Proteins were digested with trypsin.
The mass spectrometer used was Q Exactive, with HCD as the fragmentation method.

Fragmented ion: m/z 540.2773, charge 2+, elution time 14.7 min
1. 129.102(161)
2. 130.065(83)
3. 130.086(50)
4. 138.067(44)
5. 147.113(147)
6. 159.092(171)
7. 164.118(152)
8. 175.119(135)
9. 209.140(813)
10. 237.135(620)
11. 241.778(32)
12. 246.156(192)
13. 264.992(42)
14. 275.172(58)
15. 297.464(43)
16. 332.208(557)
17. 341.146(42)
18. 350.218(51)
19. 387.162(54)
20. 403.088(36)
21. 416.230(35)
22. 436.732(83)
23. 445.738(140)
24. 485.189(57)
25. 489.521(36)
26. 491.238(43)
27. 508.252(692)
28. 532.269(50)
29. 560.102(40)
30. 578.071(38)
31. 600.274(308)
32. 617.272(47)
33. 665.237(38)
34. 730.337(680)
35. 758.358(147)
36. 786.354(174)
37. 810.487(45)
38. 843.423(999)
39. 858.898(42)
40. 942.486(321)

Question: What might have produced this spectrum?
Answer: HVLPEEEAR (confident, 99%)

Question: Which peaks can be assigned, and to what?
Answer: 843.423 [y(7)], 209.140 [a(2)], 730.337 [y(6)], 237.135 [b(2)], 332.208 [b(3)-H2O], 942.486 [y(8)], 246.156 [y(2)], 175.119 [y(1)], 485.189 [internal-PEEE], 350.218 [b(3)]

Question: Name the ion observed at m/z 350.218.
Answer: At m/z 350.218: b(3), corresponding to the first 3 residues (HVL), charge 1+.

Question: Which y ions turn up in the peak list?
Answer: y1, y2, y6, y7 and y8.